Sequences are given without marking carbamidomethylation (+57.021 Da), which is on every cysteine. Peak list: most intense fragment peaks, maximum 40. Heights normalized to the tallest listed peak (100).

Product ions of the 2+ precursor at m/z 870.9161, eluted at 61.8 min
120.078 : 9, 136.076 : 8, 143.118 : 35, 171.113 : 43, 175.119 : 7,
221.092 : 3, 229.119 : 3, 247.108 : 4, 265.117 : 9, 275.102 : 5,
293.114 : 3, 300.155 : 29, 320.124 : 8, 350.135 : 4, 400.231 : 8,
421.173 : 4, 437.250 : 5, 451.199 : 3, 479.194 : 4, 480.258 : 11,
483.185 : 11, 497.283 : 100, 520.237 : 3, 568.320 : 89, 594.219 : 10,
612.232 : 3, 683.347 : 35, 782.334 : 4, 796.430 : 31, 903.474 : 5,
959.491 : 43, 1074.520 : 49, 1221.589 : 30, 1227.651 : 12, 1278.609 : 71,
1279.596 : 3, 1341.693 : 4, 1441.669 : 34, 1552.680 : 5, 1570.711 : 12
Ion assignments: 136.076 imm. Y; 143.118 a(2); 171.113 b(2); 175.119 y(1); 221.092 internal YG; 229.119 internal VE; 265.117 internal EY-CO; 275.102 internal EY-H2O; 293.114 internal EY; 300.155 b(3); 320.124 internal GFD; 350.135 internal EYG; 400.231 y(3); 483.185 internal YGFD; 497.283 y(4); 520.237 b(5); 568.320 y(5); 683.347 y(6); 782.334 b(7); 796.430 y(7); 959.491 y(8); 1074.520 y(9); 1221.589 y(10); 1278.609 y(11); 1441.669 y(12); 1570.711 y(13)
Top hit: AVEYGFDYLDAPPQR (0.99)
Elemental formula: C80H113N19O25
Calculated monoisotopic mass: 1739.8155 Da
Precursor error: +1.2 ppm
Explained intensity: 89%
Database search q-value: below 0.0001
Protein: Pyruvate dehydrogenase E1 component subunit beta (SMACR_01215, A0A8S8ZN94)
Order not shown by the fragments: A1-V2, P13-Q14

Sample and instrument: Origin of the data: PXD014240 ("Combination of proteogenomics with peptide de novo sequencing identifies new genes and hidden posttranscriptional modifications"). Organism(s): Sordaria macrospora. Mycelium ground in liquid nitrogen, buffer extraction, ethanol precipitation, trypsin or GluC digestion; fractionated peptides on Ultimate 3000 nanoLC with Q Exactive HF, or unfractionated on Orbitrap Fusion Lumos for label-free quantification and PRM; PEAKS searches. Recorded for this sample: strain: R19027 (wild type); genotype: wild type; genome: PRJNA391581; material: mycelium; time: 7 days; medium: BMM liquid medium; method: trypsin digestion, pH 8. Digestion enzyme: trypsin.